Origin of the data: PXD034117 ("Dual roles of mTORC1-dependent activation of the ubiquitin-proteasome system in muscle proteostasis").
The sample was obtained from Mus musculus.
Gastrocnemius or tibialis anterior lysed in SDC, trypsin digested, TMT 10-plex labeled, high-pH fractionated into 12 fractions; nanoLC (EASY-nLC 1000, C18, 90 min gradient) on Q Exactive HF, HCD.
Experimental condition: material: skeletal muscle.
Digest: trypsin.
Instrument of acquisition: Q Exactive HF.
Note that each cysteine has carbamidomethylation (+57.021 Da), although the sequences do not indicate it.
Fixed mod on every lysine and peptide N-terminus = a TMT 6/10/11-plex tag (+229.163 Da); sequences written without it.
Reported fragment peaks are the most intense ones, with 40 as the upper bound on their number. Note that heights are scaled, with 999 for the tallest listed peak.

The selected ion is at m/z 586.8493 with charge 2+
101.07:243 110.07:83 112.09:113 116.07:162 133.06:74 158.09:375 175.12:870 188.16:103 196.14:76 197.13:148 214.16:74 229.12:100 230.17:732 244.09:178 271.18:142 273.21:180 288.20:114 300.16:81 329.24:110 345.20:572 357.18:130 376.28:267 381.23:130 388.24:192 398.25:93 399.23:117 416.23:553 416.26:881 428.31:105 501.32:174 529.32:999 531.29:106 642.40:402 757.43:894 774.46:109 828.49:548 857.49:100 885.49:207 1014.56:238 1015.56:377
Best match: DALLDQIR - high, 99%
Modifications: only the fixed ones | Elemental formula: C48[13C]4H90N13[15N]O16 | Monoisotopic mass: 1171.6764 Da | Precursor error: +6.5 ppm | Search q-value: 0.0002 | From protein: Actin nucleation-promoting factor WASL (Wasl, Q91YD9) | Protein's organism: Mus musculus
Peak assignments:
101.07 243 Imm-Q
110.07 83 unknown
112.09 113 Imm-R-NH3
116.07 162 unknown
133.06 74 unknown
158.09 375 y1-NH3
175.12 870 y1
188.16 103 unknown
196.14 76 unknown
197.13 148 unknown
214.16 74 unknown
229.12 100 internal-LD
230.17 732 cleaved tag
244.09 178 internal-DQ
271.18 142 y2-NH3
273.21 180 unknown
288.20 114 y2
300.16 81 unknown
329.24 110 unknown
345.20 572 b1
357.18 130 internal-LDQ
376.28 267 unknown
381.23 130 unknown
388.24 192 a2
398.25 93 y3-H2O
399.23 117 y3-NH3
416.23 553 b2
416.26 881 y3
428.31 105 unknown
501.32 174 a3
529.32 999 b3
531.29 106 y4
642.40 402 b4
757.43 894 b5
774.46 109 unknown
828.49 548 y7
857.49 100 a6
885.49 207 b6
1014.56 238 unknown
1015.56 377 unknown